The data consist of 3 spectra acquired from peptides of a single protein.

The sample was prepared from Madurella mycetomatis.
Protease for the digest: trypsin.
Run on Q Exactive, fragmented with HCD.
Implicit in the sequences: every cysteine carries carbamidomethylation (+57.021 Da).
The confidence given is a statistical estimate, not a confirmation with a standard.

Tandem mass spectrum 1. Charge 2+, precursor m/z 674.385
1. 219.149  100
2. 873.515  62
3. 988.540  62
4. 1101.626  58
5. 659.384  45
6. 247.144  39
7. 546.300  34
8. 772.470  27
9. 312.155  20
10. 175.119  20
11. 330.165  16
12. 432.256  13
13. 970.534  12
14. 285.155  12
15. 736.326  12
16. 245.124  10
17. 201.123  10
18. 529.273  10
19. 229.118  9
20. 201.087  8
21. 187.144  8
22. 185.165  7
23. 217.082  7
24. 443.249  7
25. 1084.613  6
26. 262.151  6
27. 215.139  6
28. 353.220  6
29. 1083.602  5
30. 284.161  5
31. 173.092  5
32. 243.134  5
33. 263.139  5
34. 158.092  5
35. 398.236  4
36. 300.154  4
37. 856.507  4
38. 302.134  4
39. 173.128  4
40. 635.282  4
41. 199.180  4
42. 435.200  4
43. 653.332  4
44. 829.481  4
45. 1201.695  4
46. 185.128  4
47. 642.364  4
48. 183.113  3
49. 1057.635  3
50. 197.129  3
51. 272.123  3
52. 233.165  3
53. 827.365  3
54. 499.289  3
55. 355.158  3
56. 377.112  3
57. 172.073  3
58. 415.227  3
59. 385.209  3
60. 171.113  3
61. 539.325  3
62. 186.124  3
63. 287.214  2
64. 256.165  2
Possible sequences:
* FVIDTLINGLSR (0.99)
Ion assignments: a2 (219.149); y8 (873.515); y9 (988.540); y10 (1101.626); y6 (659.384); b2 (247.144); y5 (546.300); y7 (772.470); int(IDT-H2O) (312.155); y1 (175.119); int(IDT) (330.165); y4 (432.256); y9-H2O (970.534); int(ING) (285.155); y2-NH3 (245.124); int(LS) (201.123); y5-NH3 (529.273); int(ID) (229.118); int(TL-CO) (187.144); int(DT) (217.082); int(IDTL) (443.249); y2 (262.151); int(TL) (215.139); y1-NH3 (158.092); int(LS-CO) (173.128); int(LS-H2O) (183.113); int(TL-H2O) (197.129); int(NG) (172.073); y4-NH3 (415.227); int(GL) (171.113)
Probably mixed in: AALTSIEEAEASLTAEMER/3 at m/z 674.66, with b3 (256.165); y3 (435.200); y5 (635.282); y6 (736.326)

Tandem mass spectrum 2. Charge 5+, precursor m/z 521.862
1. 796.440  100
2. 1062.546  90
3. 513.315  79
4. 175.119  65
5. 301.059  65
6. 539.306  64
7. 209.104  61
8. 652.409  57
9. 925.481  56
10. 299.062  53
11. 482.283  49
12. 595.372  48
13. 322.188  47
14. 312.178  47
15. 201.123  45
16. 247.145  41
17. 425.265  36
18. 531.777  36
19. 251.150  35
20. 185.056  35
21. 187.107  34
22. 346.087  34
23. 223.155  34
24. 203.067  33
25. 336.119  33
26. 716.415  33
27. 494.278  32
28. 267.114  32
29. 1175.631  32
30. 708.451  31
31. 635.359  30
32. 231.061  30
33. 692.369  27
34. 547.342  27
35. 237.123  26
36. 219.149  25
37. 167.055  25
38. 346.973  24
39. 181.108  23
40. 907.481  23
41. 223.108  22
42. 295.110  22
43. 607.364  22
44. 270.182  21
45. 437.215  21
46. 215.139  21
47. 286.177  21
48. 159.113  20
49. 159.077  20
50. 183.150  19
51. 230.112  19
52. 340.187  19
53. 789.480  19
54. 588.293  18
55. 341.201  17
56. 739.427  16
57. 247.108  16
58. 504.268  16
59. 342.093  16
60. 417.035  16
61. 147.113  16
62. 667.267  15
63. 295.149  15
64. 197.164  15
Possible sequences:
* KVMYLEDDDIAHIHEGSLNIHR (0.99)
Ion assignments: y7 (796.440); y9 (1062.546); y1 (175.119); y4 (539.306); y8 (925.481); int(IAH) (322.188); y2 (312.178); y6^3+ (247.145); y3 (425.265); y9^2+ (531.777); int(DDD) (346.087); y10 (1175.631); b5 (635.359); y12^2+ (692.369); y8-H2O (907.481); a5 (607.364); int(DIAH) (437.215); b3-H2O (341.201); y6 (739.427); b4-H2O (504.268); y2-NH3 (295.149)

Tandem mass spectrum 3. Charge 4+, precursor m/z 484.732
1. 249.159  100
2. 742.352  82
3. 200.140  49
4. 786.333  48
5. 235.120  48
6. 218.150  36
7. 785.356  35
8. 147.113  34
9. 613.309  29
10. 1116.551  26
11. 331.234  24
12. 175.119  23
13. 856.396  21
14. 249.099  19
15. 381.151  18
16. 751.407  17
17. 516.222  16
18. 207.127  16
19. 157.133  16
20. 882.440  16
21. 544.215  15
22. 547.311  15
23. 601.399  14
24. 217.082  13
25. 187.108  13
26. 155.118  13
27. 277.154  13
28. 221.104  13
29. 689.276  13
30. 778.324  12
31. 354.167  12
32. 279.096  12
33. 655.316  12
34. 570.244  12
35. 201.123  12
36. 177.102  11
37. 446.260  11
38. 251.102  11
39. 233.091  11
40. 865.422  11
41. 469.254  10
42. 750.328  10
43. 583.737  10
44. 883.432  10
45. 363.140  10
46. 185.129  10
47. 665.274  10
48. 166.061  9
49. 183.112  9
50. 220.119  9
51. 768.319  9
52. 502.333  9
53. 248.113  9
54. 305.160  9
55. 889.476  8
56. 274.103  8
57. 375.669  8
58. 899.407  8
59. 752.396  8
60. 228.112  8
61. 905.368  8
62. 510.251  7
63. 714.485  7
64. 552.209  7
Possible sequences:
* YIYDQHPHMGFTDLAK (0.99)
Ion assignments: a2 (249.159); y2-H2O (200.140); y2 (218.150); y1 (147.113); y10 (1116.551); y3 (331.234); int(DQH) (381.151); y8 (882.440); int(YDQH) (544.215); y5 (547.311); b2 (277.154); y2-NH3 (201.123); y4 (446.260); b7-H2O (899.407); y9^2+ (510.251)

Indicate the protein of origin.
glutamine--fructose-6-phosphate transaminase (isomerizing) (MMYC01_206303, A0A175VXW8).

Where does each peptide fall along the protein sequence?
FVIDTLINGLSR (18-29), YIYDQHPHMGFTDLAK (150-165), KVMYLEDDDIAHIHEGSLNIHR (292-313).

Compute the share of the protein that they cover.
In residues: 50 of 702, or 7%.